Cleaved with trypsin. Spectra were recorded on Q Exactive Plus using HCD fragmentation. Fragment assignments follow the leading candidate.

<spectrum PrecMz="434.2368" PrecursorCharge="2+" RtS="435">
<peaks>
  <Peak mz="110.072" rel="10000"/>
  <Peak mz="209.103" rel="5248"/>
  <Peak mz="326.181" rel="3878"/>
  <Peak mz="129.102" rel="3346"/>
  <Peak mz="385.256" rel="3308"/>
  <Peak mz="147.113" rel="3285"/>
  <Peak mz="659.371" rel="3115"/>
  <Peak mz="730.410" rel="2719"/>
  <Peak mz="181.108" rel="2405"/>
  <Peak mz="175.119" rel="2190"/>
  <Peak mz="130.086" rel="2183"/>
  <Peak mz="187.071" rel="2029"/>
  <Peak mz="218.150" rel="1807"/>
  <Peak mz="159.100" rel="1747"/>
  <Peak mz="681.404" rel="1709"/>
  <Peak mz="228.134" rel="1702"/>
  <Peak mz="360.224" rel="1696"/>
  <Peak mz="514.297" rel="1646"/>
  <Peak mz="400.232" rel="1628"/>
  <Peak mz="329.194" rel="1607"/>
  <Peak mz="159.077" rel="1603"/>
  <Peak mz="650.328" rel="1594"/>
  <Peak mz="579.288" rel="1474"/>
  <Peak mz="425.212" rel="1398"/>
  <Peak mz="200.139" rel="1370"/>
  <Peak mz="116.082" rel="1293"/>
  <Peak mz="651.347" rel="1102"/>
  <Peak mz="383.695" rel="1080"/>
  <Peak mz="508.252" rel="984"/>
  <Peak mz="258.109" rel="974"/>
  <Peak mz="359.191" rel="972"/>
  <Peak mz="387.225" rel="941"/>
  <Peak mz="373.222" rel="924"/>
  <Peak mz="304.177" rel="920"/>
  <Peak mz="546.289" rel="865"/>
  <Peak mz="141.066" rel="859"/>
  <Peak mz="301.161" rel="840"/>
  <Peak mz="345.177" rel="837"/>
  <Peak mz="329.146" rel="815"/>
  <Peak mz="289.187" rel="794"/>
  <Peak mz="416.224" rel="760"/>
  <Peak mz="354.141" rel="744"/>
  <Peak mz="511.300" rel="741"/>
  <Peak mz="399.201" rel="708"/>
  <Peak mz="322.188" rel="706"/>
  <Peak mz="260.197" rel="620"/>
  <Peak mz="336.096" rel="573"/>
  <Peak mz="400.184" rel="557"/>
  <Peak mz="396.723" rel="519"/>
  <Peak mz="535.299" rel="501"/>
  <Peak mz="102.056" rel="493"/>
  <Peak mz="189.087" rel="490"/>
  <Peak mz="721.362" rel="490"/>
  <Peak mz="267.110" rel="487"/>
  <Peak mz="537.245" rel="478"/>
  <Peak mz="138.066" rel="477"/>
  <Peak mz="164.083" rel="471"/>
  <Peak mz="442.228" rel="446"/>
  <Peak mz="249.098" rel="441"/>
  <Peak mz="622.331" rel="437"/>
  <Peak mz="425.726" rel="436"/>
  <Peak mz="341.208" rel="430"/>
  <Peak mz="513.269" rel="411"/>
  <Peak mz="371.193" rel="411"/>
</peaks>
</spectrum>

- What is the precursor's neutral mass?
  By the relation M = (m/z − 1.00728) × 2, M is 866.459 Da.

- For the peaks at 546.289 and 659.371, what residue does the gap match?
  Peak-to-peak difference 113.082; matches leucine or isoleucine (L/I), residue mass 113.084.

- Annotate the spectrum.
  147.11 y1, 218.15 y2, 289.19 y3, 360.22 y4, 546.29 y6, 659.37 y7, 730.41 y8, 209.10 b2, 322.19 b3, 508.25 b5, 579.29 b6, 650.33 b7, 721.36 b8, 129.10 y1-18, 130.09 y1-17, 200.14 y2-18, 304.18 b3-18, 181.11 a2, 622.33 a7, 425.73 p-17(2+), 159.08 AD-28 internal, 187.07 AD internal, 258.11 ADA internal, 329.15 ADAA internal, 371.19 AIAD internal, 110.07 immonium H

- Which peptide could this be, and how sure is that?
  HAIADAAAK 99%

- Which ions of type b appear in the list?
  b2, b3, b5, b6, b7 and b8.